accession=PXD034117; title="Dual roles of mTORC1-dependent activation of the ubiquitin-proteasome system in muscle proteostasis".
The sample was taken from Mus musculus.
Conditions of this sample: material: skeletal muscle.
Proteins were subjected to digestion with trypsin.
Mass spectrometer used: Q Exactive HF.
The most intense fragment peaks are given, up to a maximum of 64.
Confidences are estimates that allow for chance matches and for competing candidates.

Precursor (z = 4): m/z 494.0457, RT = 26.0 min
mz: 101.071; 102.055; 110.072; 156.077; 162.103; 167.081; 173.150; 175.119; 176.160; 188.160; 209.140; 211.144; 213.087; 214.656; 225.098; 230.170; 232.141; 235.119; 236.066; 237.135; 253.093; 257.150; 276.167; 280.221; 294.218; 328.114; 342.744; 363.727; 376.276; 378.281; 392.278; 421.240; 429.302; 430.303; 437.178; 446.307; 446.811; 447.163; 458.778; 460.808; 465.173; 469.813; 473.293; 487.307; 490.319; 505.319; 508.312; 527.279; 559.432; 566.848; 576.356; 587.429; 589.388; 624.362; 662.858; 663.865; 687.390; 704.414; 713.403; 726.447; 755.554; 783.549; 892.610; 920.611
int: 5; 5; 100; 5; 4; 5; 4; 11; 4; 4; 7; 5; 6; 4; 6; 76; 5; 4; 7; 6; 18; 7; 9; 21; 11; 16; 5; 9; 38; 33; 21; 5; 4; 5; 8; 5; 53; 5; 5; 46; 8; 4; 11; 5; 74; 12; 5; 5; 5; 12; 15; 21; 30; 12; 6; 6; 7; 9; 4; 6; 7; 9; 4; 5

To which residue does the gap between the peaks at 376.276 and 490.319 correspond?
Taking the difference yields 114.043, in agreement with asparagine (N), residue mass 114.043.

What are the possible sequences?
#1 (tmt)-K(tmt)PVHPN(deam)DHVNK(tmt), near certain

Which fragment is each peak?
imm H at 110.072 | internal VH-CO at 209.140 | internal PN(deam) at 213.087 | internal DH-CO at 225.098 | cleaved tag at 230.170 | internal HP at 235.119 | internal VH at 237.135 | internal DH at 253.093 | b1++ at 294.218 | internal PN(deam)D at 328.114 | b2++ at 342.744 | y4++ at 363.727 | y1 at 376.276 | b3++ at 392.278 | y5++ at 421.240 | b4++ at 460.808 | internal HPN(deam)D at 465.173 | y2-NH3 at 473.293 | y2 at 490.319 | y7++ at 527.279 | a1 at 559.432 | b6++ at 566.848 | b1 at 587.429 | y3 at 589.388 | b7++ at 624.362 | y4 at 726.447 | a3 at 755.554 | b3 at 783.549 | a4 at 892.610 | b4 at 920.611

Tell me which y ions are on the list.
y1, y2, y3, y4, y5 and y7.

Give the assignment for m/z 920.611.
The peak at m/z 920.611 is assigned to b4, which represents the first 4 residues (KPVH), charge 1+.